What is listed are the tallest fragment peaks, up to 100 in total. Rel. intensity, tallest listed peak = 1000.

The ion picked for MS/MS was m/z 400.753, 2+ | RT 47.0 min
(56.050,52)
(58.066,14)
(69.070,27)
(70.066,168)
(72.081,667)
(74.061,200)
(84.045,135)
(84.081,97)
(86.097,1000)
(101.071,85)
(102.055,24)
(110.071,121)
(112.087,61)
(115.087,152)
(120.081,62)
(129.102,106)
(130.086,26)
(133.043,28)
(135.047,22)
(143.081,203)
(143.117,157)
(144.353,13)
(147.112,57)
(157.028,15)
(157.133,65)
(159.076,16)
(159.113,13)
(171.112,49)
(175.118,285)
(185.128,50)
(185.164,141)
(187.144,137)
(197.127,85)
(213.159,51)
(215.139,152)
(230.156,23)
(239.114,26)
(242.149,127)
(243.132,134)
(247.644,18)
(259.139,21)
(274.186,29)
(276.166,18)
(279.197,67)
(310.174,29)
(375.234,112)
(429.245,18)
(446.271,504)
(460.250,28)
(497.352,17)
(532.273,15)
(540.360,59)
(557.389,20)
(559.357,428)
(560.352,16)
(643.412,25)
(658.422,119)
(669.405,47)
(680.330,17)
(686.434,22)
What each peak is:
175.118: y1 +R
276.166: y2 +T
375.234: y3 +V
446.271: y4 +A
559.357: y5 +I
658.422: y6 +V
143.081: b2 +AA
242.149: b3 +V
259.139: y2-17
429.245: y4-17
115.087: a2
143.117: AV-28 internal
157.133: IA-28 internal
171.112: AV internal
185.128: IA internal
185.164: VI-28 internal
213.159: VI internal
72.081: Imm-V
74.061: Imm-T
86.097: Imm-L/I
112.087: Imm-R-17
Possible sequences:
  AAVIAVTR - 0.99
Molecular formula: C35H65N11O10
Monoisotopic mass: 799.4916 Da
Share of listed intensity explained: 68%
Observed mass: 799.491 Da
Stretches of unproven order: none

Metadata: The protease used was trypsin. The mass spectrometer was Q Exactive Plus.